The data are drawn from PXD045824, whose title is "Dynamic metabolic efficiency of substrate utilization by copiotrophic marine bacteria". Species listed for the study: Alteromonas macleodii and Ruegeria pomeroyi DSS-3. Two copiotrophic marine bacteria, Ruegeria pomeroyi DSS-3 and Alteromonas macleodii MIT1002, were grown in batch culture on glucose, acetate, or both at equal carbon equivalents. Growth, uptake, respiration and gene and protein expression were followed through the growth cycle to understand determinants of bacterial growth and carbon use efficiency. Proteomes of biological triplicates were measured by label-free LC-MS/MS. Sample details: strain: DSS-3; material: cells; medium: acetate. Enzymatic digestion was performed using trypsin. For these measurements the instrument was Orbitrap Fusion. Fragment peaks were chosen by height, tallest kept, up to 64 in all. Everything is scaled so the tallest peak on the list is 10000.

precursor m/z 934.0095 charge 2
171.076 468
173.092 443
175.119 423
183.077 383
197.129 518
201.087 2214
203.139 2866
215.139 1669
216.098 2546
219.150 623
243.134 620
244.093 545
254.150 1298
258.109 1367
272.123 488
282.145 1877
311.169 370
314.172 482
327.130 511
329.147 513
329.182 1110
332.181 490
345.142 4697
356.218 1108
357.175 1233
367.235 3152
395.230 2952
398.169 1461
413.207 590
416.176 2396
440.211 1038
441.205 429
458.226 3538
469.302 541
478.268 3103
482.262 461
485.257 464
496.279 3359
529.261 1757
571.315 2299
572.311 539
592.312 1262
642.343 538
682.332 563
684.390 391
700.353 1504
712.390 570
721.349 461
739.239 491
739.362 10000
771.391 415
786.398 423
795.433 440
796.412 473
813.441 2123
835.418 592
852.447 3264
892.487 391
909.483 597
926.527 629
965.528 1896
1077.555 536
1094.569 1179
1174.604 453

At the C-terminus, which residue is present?
Leucine or isoleucine (L/I)

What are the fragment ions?
y2+ +AL at 203.139, y3+ +E at 332.181, b2+ +(pyro)-QA at 183.077, b3+ +V at 282.145, b4+ +I at 395.230, b5+ +T at 496.279, b7+ +NE at 739.362, b8+ +L at 852.447, b9+ +I at 965.528, b10+ +E at 1094.569, y3-H2O+ at 314.172, y6-H2O+ at 529.261, y7-H2O+ at 642.343, b5-H2O+ at 478.268, b6-H2O+ at 592.312, b7-H2O+ at 721.349, b8-NH3+ at 835.418, b10-NH3+ at 1077.555, a3+ at 254.150, a4+ at 367.235, AE-CO internal at 173.092, IT-H2O internal at 197.129, AE internal at 201.087, IT internal at 215.139, TN internal at 216.098, EL internal at 243.134, NE internal at 244.093, GAE internal at 258.109, AEA internal at 272.123, ITN-H2O internal at 311.169, TNE-H2O internal at 327.130, GAEA internal at 329.147, ITN internal at 329.182, TNE internal at 345.142, ELI internal at 356.218, NEL internal at 357.175, ITNE internal at 458.226, LIEI internal at 469.302, ELIE internal at 485.257

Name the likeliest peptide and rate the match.
(pyro)-QAVITNELIEIISGAEAL - 0.99

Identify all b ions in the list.
b2, b3, b4, b5, b7, b8, b9 and b10.